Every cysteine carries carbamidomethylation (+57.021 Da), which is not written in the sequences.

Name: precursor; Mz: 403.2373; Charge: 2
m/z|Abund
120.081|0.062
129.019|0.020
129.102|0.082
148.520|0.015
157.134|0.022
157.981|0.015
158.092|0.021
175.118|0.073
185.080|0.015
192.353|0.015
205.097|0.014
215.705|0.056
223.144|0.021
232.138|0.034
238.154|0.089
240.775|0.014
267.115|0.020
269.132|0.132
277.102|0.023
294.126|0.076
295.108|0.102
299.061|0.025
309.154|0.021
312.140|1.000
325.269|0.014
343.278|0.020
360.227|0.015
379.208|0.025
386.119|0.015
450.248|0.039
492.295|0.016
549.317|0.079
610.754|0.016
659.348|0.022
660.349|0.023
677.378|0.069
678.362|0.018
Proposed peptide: KQGFLGR
Confidence: 0.99
Next best: nothing close
PTMs: none; Calculated mass: 804.4606 Da; Precursor error: -0.7 ppm; Share of listed intensity explained: 16%; Bond coverage: 5 of 6; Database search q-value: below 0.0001; Taxon: Mycobacterium tuberculosis; Measured neutral mass: 804.460 Da
Fragment matches: 175.12 = y1, 232.14 = y2, 492.30 = y4, 549.32 = y5, 677.38 = y6, 158.09 = y1-NH3, 660.35 = y6-NH3, 120.08 = imm F

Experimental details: The specimen is from Mycobacterium tuberculosis. The sample: material: cells; medium: Middlebrook 7H9 with OADC; extract: whole-cell lysate, in-gel trypsin digest. Cleaved with trypsin. Acquisition was done on Q Exactive.